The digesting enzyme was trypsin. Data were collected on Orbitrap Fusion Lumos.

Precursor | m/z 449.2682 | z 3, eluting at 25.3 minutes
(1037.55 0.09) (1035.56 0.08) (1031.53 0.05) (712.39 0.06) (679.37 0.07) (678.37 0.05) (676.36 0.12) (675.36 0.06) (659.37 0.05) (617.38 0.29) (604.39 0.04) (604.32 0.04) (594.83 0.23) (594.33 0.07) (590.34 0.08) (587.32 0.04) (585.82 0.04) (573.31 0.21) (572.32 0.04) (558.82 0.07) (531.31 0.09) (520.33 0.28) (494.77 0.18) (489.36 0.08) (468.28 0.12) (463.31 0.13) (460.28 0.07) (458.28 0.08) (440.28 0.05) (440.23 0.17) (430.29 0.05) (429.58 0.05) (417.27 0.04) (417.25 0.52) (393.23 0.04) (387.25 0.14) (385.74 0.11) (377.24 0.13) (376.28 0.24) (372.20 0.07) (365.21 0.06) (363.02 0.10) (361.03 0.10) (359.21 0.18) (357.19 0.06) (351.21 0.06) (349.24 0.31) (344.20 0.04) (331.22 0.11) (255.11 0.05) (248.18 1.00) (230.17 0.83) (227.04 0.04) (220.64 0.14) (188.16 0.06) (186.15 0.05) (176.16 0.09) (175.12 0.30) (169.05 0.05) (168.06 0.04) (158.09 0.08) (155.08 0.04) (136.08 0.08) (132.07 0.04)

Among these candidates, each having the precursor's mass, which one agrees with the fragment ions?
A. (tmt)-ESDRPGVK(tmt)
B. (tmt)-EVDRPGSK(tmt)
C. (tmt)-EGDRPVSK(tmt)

The answer is B. The b and y ion matches total 2 for A, 9 for B and 3 for C.

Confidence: very strong
Peak assignments:
230.17 cleaved tag
331.22 a1
359.21 b1
365.21 b4 2+
376.28 y1
387.25 y5 2+
430.29 a2
458.28 b2
463.31 y2
520.33 y3
573.31 b3
617.38 y4
712.39 b4-NH3